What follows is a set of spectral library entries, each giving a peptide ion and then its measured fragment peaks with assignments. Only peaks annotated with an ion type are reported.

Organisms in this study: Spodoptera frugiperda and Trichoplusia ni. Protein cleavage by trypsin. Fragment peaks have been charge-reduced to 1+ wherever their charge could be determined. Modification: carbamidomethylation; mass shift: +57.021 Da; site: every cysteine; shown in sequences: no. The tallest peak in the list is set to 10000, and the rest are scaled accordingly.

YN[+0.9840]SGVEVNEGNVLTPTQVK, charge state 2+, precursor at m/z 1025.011
136.076 / 925 = imm. Y, 242.077 / 488 = int(N[+0.9840]SG-H2O)
246.182 / 478 = y_2, 260.087 / 745 = int(N[+0.9840]SG)
309.156 / 883 = int(PTQ-H2O), 327.167 / 1335 = int(PTQ)
357.213 / 462 = y_3-NH3, 359.157 / 1255 = int(N[+0.9840]SGV)
374.240 / 442 = y_3, 405.139 / 529 = b_4-H2O
426.235 / 1074 = int(PTQV), 475.287 / 456 = y_4
494.225 / 1935 = a_5, 522.220 / 582 = b_5
554.331 / 600 = y_5-H2O, 572.341 / 10000 = y_5
623.266 / 536 = a_6, 633.251 / 489 = b_6-H2O
651.263 / 983 = b_6, 673.389 / 4001 = y_6
722.341 / 461 = a_7, 750.331 / 562 = b_7
786.473 / 2598 = y_7, 885.544 / 972 = y_8
999.585 / 724 = y_9, 1056.606 / 3040 = y_10
1164.477 / 684 = b_11, 1167.643 / 501 = y_11-H2O
1185.648 / 1833 = y_11, 1263.555 / 555 = b_12
1282.665 / 521 = y_12-NH3, 1299.691 / 5229 = y_12
1398.760 / 2808 = y_13, 1527.804 / 2053 = y_14
2049.025 / 557 = precursor
Probability correct: 0.95

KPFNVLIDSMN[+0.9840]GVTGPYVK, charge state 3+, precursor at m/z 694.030
129.102 / 738 = y_1-H2O, 136.076 / 2092 = imm. Y
147.113 / 972 = y_1, 173.128 / 1414 = int(VT-CO)
201.124 / 1202 = int(VT), 458.240 / 751 = int(PFNV)
506.299 / 1412 = y_4, 563.320 / 4160 = y_5
586.337 / 3106 = b_5, 664.368 / 10000 = y_6
699.423 / 3885 = b_6, 763.440 / 724 = y_7
812.504 / 2781 = b_7, 820.458 / 4772 = y_8
927.531 / 2835 = b_8, 935.487 / 6122 = y_9
996.545 / 1665 = b_9-H2O, 1014.564 / 3572 = b_9
1268.593 / 678 = y_12, 1317.647 / 2148 = b_12
Probability correct: 0.99